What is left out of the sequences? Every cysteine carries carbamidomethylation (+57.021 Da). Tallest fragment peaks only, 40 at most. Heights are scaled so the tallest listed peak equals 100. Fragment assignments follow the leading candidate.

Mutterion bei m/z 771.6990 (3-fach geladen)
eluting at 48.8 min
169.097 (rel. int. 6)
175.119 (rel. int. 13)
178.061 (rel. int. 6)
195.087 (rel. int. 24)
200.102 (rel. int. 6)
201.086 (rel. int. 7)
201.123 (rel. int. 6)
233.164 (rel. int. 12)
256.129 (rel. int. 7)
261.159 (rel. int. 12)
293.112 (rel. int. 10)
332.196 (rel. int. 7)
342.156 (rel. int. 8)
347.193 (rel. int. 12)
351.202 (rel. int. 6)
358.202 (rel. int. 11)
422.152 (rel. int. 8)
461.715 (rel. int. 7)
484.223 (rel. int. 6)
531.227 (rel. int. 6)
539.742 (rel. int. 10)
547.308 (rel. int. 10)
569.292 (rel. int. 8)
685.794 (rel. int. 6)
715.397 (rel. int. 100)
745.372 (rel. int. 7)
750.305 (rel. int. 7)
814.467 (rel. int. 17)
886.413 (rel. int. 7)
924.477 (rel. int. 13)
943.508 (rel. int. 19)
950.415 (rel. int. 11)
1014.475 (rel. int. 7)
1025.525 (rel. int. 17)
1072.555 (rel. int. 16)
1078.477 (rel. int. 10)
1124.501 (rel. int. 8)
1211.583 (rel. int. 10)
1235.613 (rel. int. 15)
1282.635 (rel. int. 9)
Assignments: 347.19 (y3) | 547.31 (y5) | 715.40 (y7) | 358.20 (y7(2+)) | 814.47 (y8) | 943.51 (y9) | 1072.56 (y10) | 1235.61 (y11) | 195.09 (b2) | 342.16 (b3) | 950.42 (b8) | 1078.48 (b9) | 539.74 (b9(2+)) | 685.79 (b11(2+)) | 886.41 (b8-CH4SO) | 1014.48 (b9-CH4SO) | 531.23 (b9-NH3(2+)) | 169.10 (int PA) | 200.10 (int AQ) | 201.09 (int AE) | 201.12 (int SI) | 256.13 (int PAS) | 293.11 (int YE) | 422.15 (int YEE) | 569.29 (int PASIAE)
Leading candidate: GHFKM[+15.9949]DFAQYEEVPASIAEK
ID confidence: 99%
Other contenders: none
Modified residues: oxidation on M5
Formula: C104H153N25O33S
Backbone bonds with an ion: 10 of 19
Neutral mass: 2312.075 Da
Stretches of unproven order: G1-H2, K4-A8, P14-A15, S16-I17, A18-K20

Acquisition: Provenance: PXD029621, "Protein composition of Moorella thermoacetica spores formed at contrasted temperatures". The specimen is from Moorella thermoacetica ATCC 39073. For digestion, trypsin was used. Instrument used: Exactive Plus. Fragmentation used: HCD.